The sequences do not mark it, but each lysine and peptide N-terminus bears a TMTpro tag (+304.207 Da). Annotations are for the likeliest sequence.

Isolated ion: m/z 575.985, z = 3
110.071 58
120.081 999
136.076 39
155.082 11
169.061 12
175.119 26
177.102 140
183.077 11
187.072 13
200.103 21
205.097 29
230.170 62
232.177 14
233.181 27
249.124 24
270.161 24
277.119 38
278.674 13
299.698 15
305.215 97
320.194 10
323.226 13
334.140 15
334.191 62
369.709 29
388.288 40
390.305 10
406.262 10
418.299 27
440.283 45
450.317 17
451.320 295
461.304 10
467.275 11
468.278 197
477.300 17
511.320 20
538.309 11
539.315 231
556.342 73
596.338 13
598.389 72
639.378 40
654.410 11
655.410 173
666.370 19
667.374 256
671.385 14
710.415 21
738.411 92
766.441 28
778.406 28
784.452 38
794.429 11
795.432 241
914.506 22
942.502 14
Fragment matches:
- 120.081: immonium F
- 136.076: immonium Y
- 169.061: int EG-H2O
- 177.102: int GF-CO
- 187.072: int EG
- 200.103: int AQ
- 205.097: int GF
- 249.124: int FE-CO
- 277.119: int FE
- 299.698: y2^2
- 305.215: intact tag
- 334.140: int GFE
- 440.283: a1
- 451.320: y1
- 468.278: b1
- 511.320: a2
- 539.315: b2
- 598.389: y2
- 639.378: a3
- 655.410: y3
- 667.374: b3
- 710.415: a4
- 738.411: b4
- 766.441: y4-H2O
- 778.406: b5-NH3
- 784.452: y4
- 795.432: b5
- 914.506: a6
- 942.502: b6
Possible identities:
  YAQAGFEGFK: almost certain
Monoisotopic mass: 1724.9383 Da
Intensity explained: 83%
Bonds covered: 9 of 9
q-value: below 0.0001

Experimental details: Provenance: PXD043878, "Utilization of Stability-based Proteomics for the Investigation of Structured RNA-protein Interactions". The sample was taken from Homo sapiens. Digestion protease: trypsin. MS2 spectra: HCD, acquired on Orbitrap Exploris 480.